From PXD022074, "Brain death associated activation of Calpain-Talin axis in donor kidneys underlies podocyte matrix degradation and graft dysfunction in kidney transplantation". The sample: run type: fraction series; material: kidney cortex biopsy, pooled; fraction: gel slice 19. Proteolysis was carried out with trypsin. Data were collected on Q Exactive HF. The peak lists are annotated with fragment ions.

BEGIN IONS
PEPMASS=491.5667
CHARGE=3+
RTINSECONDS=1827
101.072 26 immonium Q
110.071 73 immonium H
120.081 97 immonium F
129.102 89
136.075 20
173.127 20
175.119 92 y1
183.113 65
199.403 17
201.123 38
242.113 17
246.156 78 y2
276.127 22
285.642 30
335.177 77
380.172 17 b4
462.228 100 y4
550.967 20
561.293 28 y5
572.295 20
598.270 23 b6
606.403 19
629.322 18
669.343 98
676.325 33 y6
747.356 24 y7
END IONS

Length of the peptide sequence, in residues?
Length: 14 residues.

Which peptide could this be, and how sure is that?
#1 GNHAAFQADVSEAR, 0.99

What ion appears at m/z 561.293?
The annotation at m/z 561.293 is y5, which stands for the last 5 residues (VSEAR), charge 1+.

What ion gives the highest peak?
The m/z 462.228 peak is y4, meaning the last 4 residues (SEAR), charge 1+.

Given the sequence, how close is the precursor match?
We calculate m/z 491.5674, so the error is -1.4 ppm.